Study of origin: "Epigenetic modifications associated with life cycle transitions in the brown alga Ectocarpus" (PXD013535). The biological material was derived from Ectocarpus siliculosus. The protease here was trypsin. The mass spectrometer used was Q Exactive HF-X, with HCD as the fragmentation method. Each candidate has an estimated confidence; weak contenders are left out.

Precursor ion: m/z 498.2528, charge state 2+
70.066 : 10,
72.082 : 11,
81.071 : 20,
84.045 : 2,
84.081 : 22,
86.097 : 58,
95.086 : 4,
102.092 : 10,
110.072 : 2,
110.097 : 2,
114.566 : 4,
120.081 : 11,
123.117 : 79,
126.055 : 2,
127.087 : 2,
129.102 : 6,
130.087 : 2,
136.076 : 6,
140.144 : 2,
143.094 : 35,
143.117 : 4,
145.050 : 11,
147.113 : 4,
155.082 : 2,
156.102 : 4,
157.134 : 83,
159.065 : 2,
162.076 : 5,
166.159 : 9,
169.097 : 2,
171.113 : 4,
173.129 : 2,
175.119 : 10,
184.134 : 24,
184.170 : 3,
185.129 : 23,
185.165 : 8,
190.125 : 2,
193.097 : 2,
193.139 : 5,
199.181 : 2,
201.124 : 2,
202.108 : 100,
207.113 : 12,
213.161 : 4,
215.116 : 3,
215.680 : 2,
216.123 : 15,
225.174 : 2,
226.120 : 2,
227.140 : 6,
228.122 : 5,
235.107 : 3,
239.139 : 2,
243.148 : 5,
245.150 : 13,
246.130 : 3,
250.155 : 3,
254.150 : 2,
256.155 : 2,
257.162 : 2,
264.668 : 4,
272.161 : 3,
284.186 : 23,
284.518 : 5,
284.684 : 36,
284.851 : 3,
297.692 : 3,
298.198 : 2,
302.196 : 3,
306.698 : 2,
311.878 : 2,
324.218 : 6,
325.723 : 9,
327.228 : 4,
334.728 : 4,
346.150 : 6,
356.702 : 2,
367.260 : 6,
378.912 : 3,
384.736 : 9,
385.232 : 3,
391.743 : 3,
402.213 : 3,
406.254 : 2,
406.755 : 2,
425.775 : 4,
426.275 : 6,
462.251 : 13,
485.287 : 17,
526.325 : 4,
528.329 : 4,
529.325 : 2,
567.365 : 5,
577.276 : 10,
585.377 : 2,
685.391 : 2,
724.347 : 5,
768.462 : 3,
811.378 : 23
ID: AISFDGMVR 99%
Modified residues: none
Calculated mass: 994.4906 Da
Explained intensity: 27%
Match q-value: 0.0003
Taxon: Ectocarpus siliculosus
Measured neutral mass: 994.491 Da
Peak identities: {"72.082": "imm(V)", "86.097": "imm(L/I)", "120.081": "imm(F)", "157.134": "a2", "175.119": "y1", "185.129": "b2", "254.150": "b3-H2O", "257.162": "y2-NH3", "272.161": "b3", "462.251": "y4", "577.276": "y5", "724.347": "y6", "811.378": "y7"}